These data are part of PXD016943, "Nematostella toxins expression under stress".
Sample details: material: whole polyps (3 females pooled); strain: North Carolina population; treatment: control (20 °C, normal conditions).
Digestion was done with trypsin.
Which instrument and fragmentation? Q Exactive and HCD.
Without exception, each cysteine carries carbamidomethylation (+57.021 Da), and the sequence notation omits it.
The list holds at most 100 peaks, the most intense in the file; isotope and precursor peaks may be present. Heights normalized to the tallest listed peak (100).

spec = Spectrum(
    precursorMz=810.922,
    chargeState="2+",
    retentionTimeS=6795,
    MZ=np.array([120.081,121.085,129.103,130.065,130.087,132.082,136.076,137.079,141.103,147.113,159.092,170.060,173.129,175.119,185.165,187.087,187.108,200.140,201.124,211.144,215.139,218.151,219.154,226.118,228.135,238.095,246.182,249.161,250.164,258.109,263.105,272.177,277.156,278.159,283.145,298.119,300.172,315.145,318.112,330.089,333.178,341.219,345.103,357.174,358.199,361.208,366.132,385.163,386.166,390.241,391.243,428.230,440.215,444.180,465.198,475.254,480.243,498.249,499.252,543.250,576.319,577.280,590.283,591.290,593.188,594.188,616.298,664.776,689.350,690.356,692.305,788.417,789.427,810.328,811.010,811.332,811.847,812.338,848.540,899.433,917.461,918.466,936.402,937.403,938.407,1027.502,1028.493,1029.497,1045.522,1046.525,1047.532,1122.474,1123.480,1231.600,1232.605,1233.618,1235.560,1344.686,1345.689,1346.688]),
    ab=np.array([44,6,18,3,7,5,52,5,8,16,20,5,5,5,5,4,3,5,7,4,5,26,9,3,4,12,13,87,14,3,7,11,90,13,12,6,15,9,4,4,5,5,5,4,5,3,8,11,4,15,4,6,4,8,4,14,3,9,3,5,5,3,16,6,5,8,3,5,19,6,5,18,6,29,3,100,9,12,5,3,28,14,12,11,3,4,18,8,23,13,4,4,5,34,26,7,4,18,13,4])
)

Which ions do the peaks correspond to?
147.11 y1 +K | 246.18 y2 +V | 361.21 y3 +D | 475.25 y4 +N | 590.28 y5 +D | 689.35 y6 +V | 788.42 y7 +V | 917.46 y8 +E | 1045.52 y9 +Q | 1231.60 y10 +W | 616.30 y10++ | 1344.69 y11 +I | 277.16 b2 +YI | 390.24 b3 +I | 576.32 b4 +W | 129.10 y1-H2O | 130.09 y1-NH3 | 1027.50 y9-H2O | 1028.49 y9-NH3 | 249.16 a2 | 258.11 internal QE | 272.18 internal IW-CO | 300.17 internal IW | 315.15 internal WQ | 345.10 internal DND | 428.23 internal IWQ | 136.08 imm(Y) | 159.09 imm(W) | 137.08 imm(Y) isotope | 250.16 a2 isotope | 278.16 b2 isotope | 391.24 b3 isotope | 591.29 y5 isotope | 690.36 y6 isotope | 789.43 y7 isotope | 918.47 y8 isotope | 1029.50 y9-NH3 isotope | 1046.53 y9 isotope | 1047.53 y9 2nd isotope | 1232.61 y10 isotope | 1233.62 y10 2nd isotope | 1345.69 y11 isotope | 1346.69 y11 2nd isotope

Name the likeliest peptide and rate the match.
  YIIWQEVVDNDVK (confidence 0.99)

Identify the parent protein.
Beta-hexosaminidase (NEMVEDRAFT_v1g237718, A7RET7), residues 386 to 398.

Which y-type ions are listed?
y1, y2, y3, y4, y5, y6, y7, y8, y9, y10 and y11.

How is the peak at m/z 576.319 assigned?
The ion at m/z 576.319 is b4, corresponding to the first 4 residues (YIIW), charge 1+.

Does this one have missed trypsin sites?
No missed sites.